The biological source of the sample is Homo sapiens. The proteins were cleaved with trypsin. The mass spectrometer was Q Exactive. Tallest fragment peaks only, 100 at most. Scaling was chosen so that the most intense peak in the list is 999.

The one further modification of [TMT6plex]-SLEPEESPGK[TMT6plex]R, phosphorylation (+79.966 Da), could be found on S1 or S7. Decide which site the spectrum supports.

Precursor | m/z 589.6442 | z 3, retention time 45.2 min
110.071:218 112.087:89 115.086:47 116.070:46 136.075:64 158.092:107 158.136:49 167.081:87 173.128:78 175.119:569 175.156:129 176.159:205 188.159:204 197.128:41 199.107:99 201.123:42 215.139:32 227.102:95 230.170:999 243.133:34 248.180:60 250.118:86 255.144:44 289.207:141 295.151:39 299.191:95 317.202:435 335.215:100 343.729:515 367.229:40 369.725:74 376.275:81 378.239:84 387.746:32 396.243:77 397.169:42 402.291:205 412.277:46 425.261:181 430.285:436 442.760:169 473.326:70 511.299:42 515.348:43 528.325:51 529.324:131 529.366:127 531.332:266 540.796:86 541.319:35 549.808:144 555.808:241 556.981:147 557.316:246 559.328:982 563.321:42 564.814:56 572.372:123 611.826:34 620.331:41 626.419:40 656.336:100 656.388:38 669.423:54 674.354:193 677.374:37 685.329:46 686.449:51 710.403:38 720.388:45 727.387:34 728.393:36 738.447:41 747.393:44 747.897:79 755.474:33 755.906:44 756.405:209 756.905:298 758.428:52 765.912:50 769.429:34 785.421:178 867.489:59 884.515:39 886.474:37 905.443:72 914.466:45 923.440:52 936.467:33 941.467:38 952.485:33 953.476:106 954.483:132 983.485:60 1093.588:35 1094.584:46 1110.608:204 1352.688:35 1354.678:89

The assignment to S7 agrees with b(1) at 317.202, b(2) at 430.285 and b(3) at 559.328, while the assignment to S1 does not. Position of the modification: S7. Written out: [TMT6plex]-SLEPEES[Phospho]PGK[TMT6plex]R.

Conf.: 99%
What each peak is:
ion	m/z
y(1)	175.12
y(4)	686.45
y(4)++	343.73
b(1)	317.20
b(2)	430.29
b(3)	559.33
b(5)	785.42
b(6)	914.47
y(1)-NH3	158.09
y(2)-NH3	515.35
y(3)-NH3	572.37
y(4)-NH3	669.42
y(4)-NH3++	335.22
y(5)-H3PO4	755.47
y(5)-H3PO4++	378.24
y(6)-H3PO4	884.52
y(6)-H3PO4++	442.76
y(8)-H3PO4	1110.61
y(8)-H3PO4++	555.81
y(9)-H3PO4++	620.33
b(2)-H2O	412.28
b(3)-H2O	541.32
b(7)-H3PO4	983.49
a(1)	289.21
a(2)	402.29
a(3)	531.33
a(6)	886.47
prec-H3PO4+++	556.98
int. EP-CO	199.11
int. LE-CO	215.14
int. EP	227.10
int. LE	243.13
imm(R-NH3)	112.09
cleaved tag	230.17
prec-H3PO4+++ 13C	557.32